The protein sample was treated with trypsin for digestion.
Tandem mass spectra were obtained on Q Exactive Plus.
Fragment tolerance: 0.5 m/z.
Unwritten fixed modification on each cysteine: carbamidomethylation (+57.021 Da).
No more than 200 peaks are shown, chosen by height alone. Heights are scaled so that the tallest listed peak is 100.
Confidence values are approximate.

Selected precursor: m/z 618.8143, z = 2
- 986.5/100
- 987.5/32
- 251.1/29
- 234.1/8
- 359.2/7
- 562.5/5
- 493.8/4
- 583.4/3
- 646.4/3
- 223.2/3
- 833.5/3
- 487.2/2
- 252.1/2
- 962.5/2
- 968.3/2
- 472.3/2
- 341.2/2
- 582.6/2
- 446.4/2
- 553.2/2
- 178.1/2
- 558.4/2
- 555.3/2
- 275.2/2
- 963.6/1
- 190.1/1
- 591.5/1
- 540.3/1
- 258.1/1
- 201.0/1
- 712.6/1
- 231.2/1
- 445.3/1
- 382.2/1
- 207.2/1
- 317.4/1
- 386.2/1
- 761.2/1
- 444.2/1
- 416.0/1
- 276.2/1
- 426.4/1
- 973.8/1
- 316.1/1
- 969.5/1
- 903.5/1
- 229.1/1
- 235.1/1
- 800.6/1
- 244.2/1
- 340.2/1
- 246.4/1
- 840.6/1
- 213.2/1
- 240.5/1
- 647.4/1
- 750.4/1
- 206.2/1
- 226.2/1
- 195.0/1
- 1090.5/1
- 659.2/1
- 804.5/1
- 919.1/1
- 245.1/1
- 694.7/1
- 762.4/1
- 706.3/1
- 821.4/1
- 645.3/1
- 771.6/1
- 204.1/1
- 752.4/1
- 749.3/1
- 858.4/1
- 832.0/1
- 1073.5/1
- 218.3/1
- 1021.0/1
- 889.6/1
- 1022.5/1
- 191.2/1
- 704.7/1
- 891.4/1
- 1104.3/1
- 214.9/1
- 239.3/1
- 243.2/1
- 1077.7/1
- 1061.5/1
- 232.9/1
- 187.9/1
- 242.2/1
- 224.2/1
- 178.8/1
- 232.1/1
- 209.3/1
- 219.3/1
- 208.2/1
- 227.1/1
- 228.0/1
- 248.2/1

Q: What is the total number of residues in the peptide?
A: It has 10 residues.

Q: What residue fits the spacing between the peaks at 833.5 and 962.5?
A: Subtraction gives 129.0, which matches the residue mass of glutamate (E) (129.0).

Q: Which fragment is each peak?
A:
646.4  y5
986.5  y8 +PQD
493.8  y8^2
562.5  y9^2 +H
251.1  b2 +LH
833.5  b7
962.5  b8 +E
234.1  b2-17
223.2  a2
647.4  y5+i
963.6  b8+i
987.5  y8+i

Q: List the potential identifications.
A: LHPQDLEEQK
Probability correct: 0.99

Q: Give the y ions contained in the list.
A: y5, y8 and y9.

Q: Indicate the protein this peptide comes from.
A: Replicative helicase loading/DNA remodeling protein DnaB (dnaB, P07908), residues 447 to 456.

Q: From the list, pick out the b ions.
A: b2, b7 and b8.